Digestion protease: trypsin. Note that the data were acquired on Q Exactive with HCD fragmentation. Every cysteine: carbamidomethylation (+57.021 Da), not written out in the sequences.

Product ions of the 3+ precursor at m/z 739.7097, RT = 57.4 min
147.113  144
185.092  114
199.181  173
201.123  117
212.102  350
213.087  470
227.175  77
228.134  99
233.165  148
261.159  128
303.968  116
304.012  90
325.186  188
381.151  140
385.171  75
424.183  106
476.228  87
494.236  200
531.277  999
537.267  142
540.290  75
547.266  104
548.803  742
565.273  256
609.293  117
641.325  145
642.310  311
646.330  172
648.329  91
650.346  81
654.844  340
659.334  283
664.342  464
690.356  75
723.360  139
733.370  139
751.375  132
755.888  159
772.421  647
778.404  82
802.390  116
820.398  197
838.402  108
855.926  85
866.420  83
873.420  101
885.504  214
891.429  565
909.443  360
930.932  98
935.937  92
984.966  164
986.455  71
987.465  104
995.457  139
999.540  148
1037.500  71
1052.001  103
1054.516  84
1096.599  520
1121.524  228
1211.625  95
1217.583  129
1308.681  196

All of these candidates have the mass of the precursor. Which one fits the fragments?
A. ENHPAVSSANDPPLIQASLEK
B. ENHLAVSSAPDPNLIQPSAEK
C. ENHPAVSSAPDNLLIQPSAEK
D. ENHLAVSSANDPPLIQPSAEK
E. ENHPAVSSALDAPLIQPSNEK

B. Count of matched b and y ions: 2 for A, 21 for B, 7 for C, 16 for D and 6 for E.

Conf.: 99%
Ions assigned:
y1 147.11
internal-PS 185.09
internal-LI-CO 199.18
internal-PN 212.10
internal-PD 213.09
internal-LI 227.18
internal-NL 228.13
internal-PNL 325.19
b3 381.15
internal-PSAE 385.17
internal-PDPN 424.18
b4-H2O 476.23
b4 494.24
y5 531.28
internal-PDPNL 537.27
y10-NH3^2 540.29
b5-H2O 547.27
y10^2 548.80
b5 565.27
y6-H2O 641.33
y6-NH3 642.31
b6-H2O 646.33
internal-PDPNLI 650.35
y12^2 654.84
y6 659.33
b6 664.34
y13^2 690.36
b14^2 723.36
b7-H2O 733.37
b7 751.38
y7 772.42
b8-H2O 820.40
b8 838.40
y8 885.50
b9-H2O 891.43
b9 909.44
y9 999.54
y10 1096.60
b11 1121.52
y11 1211.63
y12 1308.68